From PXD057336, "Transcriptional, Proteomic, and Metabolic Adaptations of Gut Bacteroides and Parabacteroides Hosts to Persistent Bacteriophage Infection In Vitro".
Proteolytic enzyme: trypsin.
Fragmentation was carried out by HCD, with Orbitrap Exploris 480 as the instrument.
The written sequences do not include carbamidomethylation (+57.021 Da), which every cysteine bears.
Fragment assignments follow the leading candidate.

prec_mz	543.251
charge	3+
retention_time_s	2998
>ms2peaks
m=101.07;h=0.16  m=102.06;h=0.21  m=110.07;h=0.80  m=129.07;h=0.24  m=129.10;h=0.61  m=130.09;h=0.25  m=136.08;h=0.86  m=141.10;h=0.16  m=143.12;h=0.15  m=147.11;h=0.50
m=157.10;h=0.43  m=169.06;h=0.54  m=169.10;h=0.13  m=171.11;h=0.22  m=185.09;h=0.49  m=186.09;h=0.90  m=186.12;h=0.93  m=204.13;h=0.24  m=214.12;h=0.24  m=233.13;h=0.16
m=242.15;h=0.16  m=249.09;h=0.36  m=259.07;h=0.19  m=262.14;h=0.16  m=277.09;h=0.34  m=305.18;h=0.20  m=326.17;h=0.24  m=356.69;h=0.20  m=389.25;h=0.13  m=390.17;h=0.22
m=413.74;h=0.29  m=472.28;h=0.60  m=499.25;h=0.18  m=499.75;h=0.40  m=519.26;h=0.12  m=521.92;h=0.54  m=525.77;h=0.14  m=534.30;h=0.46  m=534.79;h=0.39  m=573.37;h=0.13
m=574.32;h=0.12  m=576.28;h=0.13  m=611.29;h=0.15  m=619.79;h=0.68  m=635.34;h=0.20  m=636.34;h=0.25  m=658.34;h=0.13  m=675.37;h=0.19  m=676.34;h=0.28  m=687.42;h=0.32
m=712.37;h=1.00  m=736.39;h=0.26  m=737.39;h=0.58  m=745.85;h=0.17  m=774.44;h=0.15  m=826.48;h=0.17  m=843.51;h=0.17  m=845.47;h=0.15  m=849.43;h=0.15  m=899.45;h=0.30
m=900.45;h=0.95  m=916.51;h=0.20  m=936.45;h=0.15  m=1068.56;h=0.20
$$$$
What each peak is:
147.11	y1
204.13	y2
305.18	y3
712.37	y6
356.69	y6²⁺
849.43	y7
936.45	y8
519.26	y9²⁺
576.28	y10²⁺
619.79	y11²⁺
676.34	y12²⁺
277.09	b2
390.17	b3
129.10	y1-H2O
130.09	y1-NH3
186.12	y2-H2O
611.29	y11-NH3²⁺
259.07	b2-H2O
326.17	b3-CH4SO
249.09	a2
521.92	parent-CH4SO³⁺
102.06	imm(E)
110.07	imm(H)
136.08	imm(Y)
Match: M[+15.9949]EISNTSHPFYTGK (confident)
Bonds covered: 10 of 13
From protein: Large ribosomal subunit protein bL31B (rpmE2, A0A139KYB1)
Residues: 48-61
Taxon: Bacteroides intestinalis
Order not fixed by the main ion series: M1-E2, P9-Y11